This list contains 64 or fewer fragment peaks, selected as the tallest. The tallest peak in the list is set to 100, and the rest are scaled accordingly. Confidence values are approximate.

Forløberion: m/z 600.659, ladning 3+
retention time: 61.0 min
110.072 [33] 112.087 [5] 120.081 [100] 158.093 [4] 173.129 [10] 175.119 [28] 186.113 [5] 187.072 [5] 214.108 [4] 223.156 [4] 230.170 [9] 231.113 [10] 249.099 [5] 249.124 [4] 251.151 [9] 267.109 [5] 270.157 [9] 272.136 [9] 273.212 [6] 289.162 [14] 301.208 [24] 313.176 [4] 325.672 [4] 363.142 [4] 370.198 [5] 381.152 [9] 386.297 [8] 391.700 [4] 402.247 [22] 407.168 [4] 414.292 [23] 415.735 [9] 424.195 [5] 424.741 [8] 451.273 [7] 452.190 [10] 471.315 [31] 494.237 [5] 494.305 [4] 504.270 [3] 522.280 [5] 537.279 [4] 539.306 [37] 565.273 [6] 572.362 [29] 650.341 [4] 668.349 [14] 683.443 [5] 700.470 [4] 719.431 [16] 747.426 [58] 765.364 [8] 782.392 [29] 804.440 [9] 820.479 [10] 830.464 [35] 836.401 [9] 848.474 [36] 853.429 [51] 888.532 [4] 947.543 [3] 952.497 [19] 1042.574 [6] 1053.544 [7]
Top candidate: [+229.1629]-AIGEFTVANEHLNR
Conf.: firm, 99%
Modified residues: a TMT 6/10/11-plex tag on the N-terminus | Chemical formula: C76[13C]4H127N22[15N]O24 | Theoretical neutral mass: 1798.9529 Da | Bond coverage: 12 of 13 | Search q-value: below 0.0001 | Organism: Drosophila melanogaster | Order taken from the database: E4-F5
Marked peaks:
mz,ion
110.07,Imm-H
112.09,Imm-R-NH3
120.08,Imm-F
158.09,y1-NH3+
175.12,y1+
187.07,GE internal
223.16,HL-CO internal
230.17,whole tag
231.11,FT-H2O internal
249.10,EH-H2O internal
249.12,FT internal
251.15,HL internal
267.11,EH internal
270.16,y4++
272.14,y2-NH3+
273.21,a1+
289.16,y2+
301.21,b1+
325.67,y5-H2O++
363.14,NEH-H2O internal
381.15,NEH internal
386.30,a2+
391.70,y6++
402.25,y3+
414.29,b2+
452.19,ANEH internal
471.32,b3+
494.24,NEHL internal
522.28,y4-NH3+
539.31,y4+
650.34,y5-H2O+
668.35,y5+
719.43,a5+
747.43,b5+
765.36,y6-NH3+
782.39,y6+
820.48,a6+
830.46,b6-H2O+
836.40,y7-NH3+
848.47,b6+
853.43,y7+
947.54,b7+
952.50,y8+
1053.54,y9+

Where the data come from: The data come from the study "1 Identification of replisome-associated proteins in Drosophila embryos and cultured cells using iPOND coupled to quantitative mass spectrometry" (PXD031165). The material is from Drosophila melanogaster. EdU pulse (about 10 min) or thymidine chase (30 min), formaldehyde fixation, click biotinylation, streptavidin capture; trypsin digestion, TMT10plex labelling, MudPIT LC-MS/MS on Exploris 480 (embryos) or Q Exactive HF (S2 cells), Proteome Discoverer search results. The sample: extract: iPOND streptavidin pull-down of EdU-labelled nascent chromatin; multiplexed conditions: EdU pulse and thymidine chase replicates. The peptides result from digestion with trypsin. Fragmentation | HCD.